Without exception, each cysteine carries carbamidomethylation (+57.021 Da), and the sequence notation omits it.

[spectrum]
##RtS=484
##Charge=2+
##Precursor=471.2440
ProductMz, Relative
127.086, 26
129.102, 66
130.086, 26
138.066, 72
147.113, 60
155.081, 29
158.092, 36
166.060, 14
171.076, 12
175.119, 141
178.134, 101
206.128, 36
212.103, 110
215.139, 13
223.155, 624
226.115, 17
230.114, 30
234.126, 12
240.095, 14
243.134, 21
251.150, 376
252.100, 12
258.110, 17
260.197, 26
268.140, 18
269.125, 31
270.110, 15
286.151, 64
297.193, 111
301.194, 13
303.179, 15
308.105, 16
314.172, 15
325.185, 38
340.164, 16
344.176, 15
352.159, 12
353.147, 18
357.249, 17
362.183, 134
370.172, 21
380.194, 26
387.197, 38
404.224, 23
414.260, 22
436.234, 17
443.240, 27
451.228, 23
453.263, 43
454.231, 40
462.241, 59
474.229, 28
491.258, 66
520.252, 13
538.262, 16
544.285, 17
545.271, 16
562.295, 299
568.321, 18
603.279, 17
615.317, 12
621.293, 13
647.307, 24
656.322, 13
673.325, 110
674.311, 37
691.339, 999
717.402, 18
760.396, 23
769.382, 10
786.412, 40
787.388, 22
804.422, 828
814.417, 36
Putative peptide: HLEASTQR (almost certain)
Theoretical neutral mass: 940.4726 Da; Mass error: +0.9 ppm; Matched intensity: 78%; Cleavages seen: 7 of 7; Protein: Molybdenum cofactor sulfurase (Mocos, Q14CH1); Location: 18-25; Organism: Mus musculus; Order not shown by the fragments: none
Ion assignments:
mz,ion
175.12,y1
303.18,y2
404.22,y3
491.26,y4
562.30,y5
691.34,y6
804.42,y7
251.15,b2
380.19,b3
451.23,b4
538.26,b5
158.09,y1-NH3
286.15,y2-NH3
387.20,y3-NH3
474.23,y4-NH3
544.29,y5-H2O
545.27,y5-NH3
673.33,y6-H2O
674.31,y6-NH3
786.41,y7-H2O
787.39,y7-NH3
362.18,b3-H2O
520.25,b5-H2O
621.29,b6-H2O
223.16,a2
462.24,precursor-H2O^2+
212.10,TQ-H2O internal
215.14,LE-CO internal
230.11,TQ internal
243.13,LE internal
314.17,LEA internal

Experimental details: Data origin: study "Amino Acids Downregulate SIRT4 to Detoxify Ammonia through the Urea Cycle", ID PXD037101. The sample analysed here came from Mus musculus. Recorded for this sample: material: liver; extract: carbamyl-lysine peptide immunoenrichment. Proteolysis was carried out with trypsin. Mass spectrometer Orbitrap Fusion Lumos, fragmentation HCD.